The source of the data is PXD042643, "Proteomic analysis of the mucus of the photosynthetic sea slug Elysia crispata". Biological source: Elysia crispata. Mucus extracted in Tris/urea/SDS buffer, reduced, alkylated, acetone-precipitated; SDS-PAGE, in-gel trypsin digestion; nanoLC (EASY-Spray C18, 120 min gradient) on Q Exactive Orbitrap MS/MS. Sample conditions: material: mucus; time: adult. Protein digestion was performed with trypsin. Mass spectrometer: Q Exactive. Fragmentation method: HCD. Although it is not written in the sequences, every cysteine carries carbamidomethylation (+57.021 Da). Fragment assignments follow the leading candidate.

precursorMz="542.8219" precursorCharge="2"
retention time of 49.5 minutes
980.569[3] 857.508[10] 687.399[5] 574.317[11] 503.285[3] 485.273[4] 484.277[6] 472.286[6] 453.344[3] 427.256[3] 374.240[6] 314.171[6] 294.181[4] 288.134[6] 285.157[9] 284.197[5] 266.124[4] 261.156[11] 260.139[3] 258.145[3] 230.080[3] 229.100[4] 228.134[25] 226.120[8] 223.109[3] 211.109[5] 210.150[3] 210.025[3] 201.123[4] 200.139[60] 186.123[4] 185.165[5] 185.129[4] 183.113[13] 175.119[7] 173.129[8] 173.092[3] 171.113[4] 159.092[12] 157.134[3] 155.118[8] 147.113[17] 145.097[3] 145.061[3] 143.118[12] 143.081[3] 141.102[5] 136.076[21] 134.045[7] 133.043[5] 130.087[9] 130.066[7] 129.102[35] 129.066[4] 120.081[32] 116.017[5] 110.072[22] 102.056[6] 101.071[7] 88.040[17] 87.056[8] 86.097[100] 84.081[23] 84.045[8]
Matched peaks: 147.113 = y_1 +K | 261.156 = y_2 +N | 374.240 = y_3 +I | 503.285 = y_4 +E | 574.317 = y_5 +A | 687.399 = y_6 +L | 857.508 = y_8 +GL | 228.134 = b_2 +NL | 285.157 = b_3 +G | 129.102 = y_1-H2O | 130.087 = y_1-NH3 | 485.273 = y_4-H2O | 211.109 = b_2-NH3 | 87.056 = a_1 | 200.139 = a_2 | 143.118 = LG-CO internal | 157.134 = LA-CO internal | 171.113 = LG internal | 185.129 = LA internal | 284.197 = LGL internal | 314.171 = LAE internal | 427.256 = LLAE internal | 84.045 = immonium E-H2O | 84.081 = immonium K-NH3 | 86.097 = immonium L/I | 102.056 = immonium E
Candidate peptides:
- NLGLLAEINK [confident, 99%]
Mods: none | Molecular formula: C48H85N13O15 | Bond coverage: 8 of 9 | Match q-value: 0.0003 | Neutral mass: 1083.629 Da | Order taken from the database: N1-L2